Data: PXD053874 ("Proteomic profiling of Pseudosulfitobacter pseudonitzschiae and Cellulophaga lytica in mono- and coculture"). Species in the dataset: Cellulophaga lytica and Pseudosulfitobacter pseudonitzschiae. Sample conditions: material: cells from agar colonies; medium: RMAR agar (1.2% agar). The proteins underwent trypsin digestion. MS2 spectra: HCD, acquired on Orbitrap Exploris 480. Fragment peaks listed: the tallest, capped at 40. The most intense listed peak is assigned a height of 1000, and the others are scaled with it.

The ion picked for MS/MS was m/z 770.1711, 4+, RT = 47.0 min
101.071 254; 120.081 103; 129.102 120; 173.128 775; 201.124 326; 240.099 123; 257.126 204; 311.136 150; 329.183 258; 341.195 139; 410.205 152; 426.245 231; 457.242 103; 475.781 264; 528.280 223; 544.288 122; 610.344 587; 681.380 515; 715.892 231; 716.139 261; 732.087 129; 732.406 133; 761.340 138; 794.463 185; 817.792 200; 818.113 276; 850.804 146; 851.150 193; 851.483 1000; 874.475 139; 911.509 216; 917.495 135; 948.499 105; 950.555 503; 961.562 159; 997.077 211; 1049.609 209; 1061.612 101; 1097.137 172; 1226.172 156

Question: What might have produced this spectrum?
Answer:
  SIQQAVEEAEATSGLKISSVVVGIAGQHIR - almost certain, 99%

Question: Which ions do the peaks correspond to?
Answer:
y8+: 851.483
a2+: 173.128
y5+: 610.344
y6+: 681.380
y9+: 950.555
b2+: 201.124
y9++: 475.781
b3+: 329.183
imm Q: 101.071
y8++: 426.245
b5+: 528.280
y20++: 997.077
y10+: 1049.609
internal-QQ: 257.126
y24+++: 817.792
y7+: 794.463
y22++: 1097.137
y19++: 961.562
y24++: 1226.172
y25+++: 850.804
y6++: 341.195
y26+++: 874.475
b4+: 457.242
y21++: 1061.612

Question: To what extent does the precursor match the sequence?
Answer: Referenced to the computed m/z of 770.1702, the error is +1.2 ppm.